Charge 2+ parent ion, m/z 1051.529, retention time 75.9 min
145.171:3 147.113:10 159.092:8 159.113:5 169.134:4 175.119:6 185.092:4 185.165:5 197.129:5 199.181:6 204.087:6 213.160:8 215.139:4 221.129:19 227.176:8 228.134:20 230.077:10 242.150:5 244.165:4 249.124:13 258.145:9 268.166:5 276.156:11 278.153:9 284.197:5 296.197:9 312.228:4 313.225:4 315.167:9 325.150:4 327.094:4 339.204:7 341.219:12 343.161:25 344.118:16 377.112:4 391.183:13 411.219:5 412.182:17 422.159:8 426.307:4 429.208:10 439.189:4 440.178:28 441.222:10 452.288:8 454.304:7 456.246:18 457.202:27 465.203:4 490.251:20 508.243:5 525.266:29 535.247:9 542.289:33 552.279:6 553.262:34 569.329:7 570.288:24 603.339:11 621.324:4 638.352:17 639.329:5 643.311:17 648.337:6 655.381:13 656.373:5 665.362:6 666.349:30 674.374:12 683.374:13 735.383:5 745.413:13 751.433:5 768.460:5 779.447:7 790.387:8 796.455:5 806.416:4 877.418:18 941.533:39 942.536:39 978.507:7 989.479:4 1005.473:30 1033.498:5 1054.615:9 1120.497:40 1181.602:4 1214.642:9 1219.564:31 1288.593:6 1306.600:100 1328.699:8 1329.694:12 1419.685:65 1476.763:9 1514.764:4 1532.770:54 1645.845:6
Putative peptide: LNDGGILLSVDGASFTTYMK
Assignment confidence: near certain
Monoisotopic mass: 2101.0402 Da | Taxon: Psylliodes chrysocephalus | Stretches of unproven order: L1-N2, G12-A13
Marked peaks: 1306.600 [y12], 1419.685 [y13], 1532.770 [y14], 1120.497 [y10], 553.262 [b6-NH3], 1219.564 [y11], 666.349 [b7-NH3], 1005.473 [y9], 440.178 [b5-NH3], 457.202 [b5], 343.161 [b3], 570.288 [b6], 228.134 [b2], 221.129 [FT-CO internal], 877.418 [y7], 643.311 [y5], 344.118 [NDGG internal], 249.124 [FT internal], 655.381 [a7], 683.374 [b7], 341.219 [GGIL internal], 429.208 [a5], 147.113 [y1], 230.077 [ND internal], 441.222 [y3], 315.167 [a3], 278.153 [y2], 790.387 [y6], 227.176 [IL internal], 1645.845 [y15], 1288.593 [y12-H2O], 552.279 [b6-H2O], 665.362 [b7-H2O], 199.181 [IL-CO internal], 284.197 [GIL internal], 768.460 [a8], 796.455 [b8], 325.150 [b3-H2O], 1514.764 [y14-H2O], 439.189 [b5-H2O]

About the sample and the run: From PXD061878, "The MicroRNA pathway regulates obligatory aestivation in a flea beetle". The specimen is from Psylliodes chrysocephalus. Experimental condition: material: whole body, adult females (pool of 4). Protein cleavage by trypsin. Fragmentation: HCD; instrument: Q Exactive.